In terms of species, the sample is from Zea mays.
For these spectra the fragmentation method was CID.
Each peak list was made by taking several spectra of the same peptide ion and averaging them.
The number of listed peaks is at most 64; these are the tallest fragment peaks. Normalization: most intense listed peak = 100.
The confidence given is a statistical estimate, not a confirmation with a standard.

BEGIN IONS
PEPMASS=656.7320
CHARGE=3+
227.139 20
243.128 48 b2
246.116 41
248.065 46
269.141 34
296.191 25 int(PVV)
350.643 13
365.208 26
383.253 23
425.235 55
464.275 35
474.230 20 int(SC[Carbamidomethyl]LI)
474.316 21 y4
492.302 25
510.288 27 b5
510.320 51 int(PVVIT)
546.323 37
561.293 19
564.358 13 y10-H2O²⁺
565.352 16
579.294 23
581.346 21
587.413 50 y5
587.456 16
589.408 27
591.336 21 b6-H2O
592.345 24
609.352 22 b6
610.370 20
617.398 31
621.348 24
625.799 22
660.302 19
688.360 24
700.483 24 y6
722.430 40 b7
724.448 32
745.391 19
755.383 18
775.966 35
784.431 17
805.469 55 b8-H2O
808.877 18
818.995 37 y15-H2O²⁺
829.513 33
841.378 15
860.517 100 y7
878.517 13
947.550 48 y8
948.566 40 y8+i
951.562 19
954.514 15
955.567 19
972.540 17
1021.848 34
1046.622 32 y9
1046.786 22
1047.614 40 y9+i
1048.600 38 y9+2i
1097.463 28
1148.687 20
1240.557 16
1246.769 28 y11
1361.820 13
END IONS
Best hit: EIAPVVITVVSC[Carbamidomethyl]LITILK (confidence 0.99)
PTMs: carbamidomethylation on C12
Molecular formula: C91H162N20O25S
Calculated monoisotopic mass: 1967.1741 Da
Share of listed intensity explained: 43%
Bond coverage: 10 of 17
Order taken from the database: E1-I2, A3-V5, T8-V9, T15-K18